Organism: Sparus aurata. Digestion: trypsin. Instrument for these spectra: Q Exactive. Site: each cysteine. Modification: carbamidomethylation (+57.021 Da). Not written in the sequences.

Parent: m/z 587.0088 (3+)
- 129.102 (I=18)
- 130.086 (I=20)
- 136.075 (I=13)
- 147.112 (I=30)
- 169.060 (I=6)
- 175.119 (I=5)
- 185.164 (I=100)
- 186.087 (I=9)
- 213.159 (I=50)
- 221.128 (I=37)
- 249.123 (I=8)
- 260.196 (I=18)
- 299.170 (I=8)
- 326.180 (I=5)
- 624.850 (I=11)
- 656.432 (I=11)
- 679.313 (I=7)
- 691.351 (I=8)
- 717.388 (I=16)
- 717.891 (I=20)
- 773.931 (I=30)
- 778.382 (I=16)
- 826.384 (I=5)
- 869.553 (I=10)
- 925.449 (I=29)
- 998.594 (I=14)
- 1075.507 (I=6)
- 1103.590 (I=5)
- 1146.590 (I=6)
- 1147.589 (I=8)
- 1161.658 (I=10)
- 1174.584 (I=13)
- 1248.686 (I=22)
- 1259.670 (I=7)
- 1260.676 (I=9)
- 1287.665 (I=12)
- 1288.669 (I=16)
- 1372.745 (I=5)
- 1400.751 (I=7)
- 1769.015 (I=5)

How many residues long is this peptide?
16 residues in total.

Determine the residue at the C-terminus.
Lysine (K).

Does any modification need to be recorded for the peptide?
No.

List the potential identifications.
{"IVIGQSYEGRPLSVLK": 0.99}

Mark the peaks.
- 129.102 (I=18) y1-H2O
- 130.086 (I=20) y1-NH3
- 136.075 (I=13) Imm-Y
- 147.112 (I=30) y1
- 169.060 (I=6) ?
- 175.119 (I=5) ?
- 185.164 (I=100) a2
- 186.087 (I=9) internal-GQ
- 213.159 (I=50) b2
- 221.128 (I=37) ?
- 249.123 (I=8) ?
- 260.196 (I=18) y2
- 299.170 (I=8) internal-IGQ
- 326.180 (I=5) ?
- 624.850 (I=11) y11^2
- 656.432 (I=11) y6
- 679.313 (I=7) ?
- 691.351 (I=8) ?
- 717.388 (I=16) y13^2
- 717.891 (I=20) y13^2+i
- 773.931 (I=30) y14^2
- 778.382 (I=16) ?
- 826.384 (I=5) ?
- 869.553 (I=10) y8
- 925.449 (I=29) ?
- 998.594 (I=14) y9
- 1075.507 (I=6) ?
- 1103.590 (I=5) b10
- 1146.590 (I=6) ?
- 1147.589 (I=8) ?
- 1161.658 (I=10) y10
- 1174.584 (I=13) ?
- 1248.686 (I=22) y11
- 1259.670 (I=7) ?
- 1260.676 (I=9) ?
- 1287.665 (I=12) ?
- 1288.669 (I=16) ?
- 1372.745 (I=5) ?
- 1400.751 (I=7) b13
- 1769.015 (I=5) ?

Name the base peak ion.
Ion a2 is the peak at m/z 185.164: the first 2 residues (IV), charge 1+, minus CO.